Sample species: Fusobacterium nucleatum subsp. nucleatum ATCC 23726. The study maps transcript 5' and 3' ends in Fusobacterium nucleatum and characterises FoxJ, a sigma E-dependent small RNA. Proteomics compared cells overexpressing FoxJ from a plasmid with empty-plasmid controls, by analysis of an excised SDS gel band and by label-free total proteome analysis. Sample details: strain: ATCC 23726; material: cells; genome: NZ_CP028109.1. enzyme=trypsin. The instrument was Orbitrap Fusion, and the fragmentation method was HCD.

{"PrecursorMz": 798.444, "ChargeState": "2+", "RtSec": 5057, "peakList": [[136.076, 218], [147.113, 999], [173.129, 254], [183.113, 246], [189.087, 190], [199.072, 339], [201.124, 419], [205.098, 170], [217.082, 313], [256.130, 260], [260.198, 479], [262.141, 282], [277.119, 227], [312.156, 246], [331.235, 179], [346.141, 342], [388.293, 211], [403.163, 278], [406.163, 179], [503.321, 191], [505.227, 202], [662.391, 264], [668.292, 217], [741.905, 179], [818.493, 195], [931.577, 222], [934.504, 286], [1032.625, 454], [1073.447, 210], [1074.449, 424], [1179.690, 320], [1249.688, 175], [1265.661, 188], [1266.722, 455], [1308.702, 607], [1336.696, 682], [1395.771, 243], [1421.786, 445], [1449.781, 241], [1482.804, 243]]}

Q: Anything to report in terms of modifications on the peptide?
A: No reportable modification.

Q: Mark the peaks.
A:
147.113 y1 +K
260.198 y2 +L
331.235 y3 +A
662.391 y6 +PYA
818.493 y7 +R
931.577 y8 +L
1032.625 y9 +T
1179.690 y10 +F
1266.722 y11 +S
1395.771 y12 +E
1482.804 y13 +S
741.905 y13 2+
201.124 b2 +LS
934.504 b8
1265.661 b11 +PYA
1336.696 b12 +A
1449.781 b13 +L
183.113 b2-H2O
312.156 b3-H2O
173.129 a2
1308.702 a12
1421.786 a13
189.087 int SE-CO
199.072 int SE-H2O
217.082 int SE
136.076 imm. Y

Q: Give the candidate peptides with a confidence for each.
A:
- LSESFTLRPYAALK 99%

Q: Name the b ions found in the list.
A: b2, b8, b11, b12 and b13.

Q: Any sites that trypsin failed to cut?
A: The peptide contains none.